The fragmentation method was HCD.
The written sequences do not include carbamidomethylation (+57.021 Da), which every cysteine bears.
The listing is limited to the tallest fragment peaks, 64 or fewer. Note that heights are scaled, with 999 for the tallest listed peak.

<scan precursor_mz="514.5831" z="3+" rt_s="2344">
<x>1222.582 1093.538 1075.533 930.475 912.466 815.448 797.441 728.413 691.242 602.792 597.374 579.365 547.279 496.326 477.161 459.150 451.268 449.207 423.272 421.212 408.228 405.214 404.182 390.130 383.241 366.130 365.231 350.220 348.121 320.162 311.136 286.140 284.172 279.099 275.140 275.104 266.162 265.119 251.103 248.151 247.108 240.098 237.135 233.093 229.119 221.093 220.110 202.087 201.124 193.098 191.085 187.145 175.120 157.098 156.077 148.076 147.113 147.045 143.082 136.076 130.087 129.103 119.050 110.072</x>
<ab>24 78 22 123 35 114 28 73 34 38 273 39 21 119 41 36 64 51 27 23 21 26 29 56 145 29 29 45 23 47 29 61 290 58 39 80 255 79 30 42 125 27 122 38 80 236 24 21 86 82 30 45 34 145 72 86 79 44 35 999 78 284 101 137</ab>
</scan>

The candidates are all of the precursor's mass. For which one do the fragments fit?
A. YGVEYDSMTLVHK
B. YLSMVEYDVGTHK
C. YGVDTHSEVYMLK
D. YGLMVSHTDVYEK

A

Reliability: 0.99
Peak annotations:
147.113 → y1
284.172 → y2
383.241 → y3
496.326 → y4
597.374 → y5
728.413 → y6
815.448 → y7
408.228 → y7²⁺
930.475 → y8
1093.538 → y9
547.279 → y9²⁺
1222.582 → y10
221.093 → b2
320.162 → b3
449.207 → b4
129.103 → y1-H2O
130.087 → y1-NH3
266.162 → y2-H2O
365.231 → y3-H2O
579.365 → y5-H2O
797.441 → y7-H2O
912.466 → y8-H2O
1075.533 → y9-H2O
602.792 → y10-H2O²⁺
193.098 → a2
421.212 → a4
157.098 → int(GV)
201.124 → int(VE-CO)
229.119 → int(VE)
237.135 → int(VH)
251.103 → int(YD-CO)
279.099 → int(YD)
286.140 → int(GVE)
348.121 → int(YDS-H2O)
350.220 → int(LVH)
366.130 → int(YDS)
451.268 → int(TLVH)
110.072 → imm H
136.076 → imm Y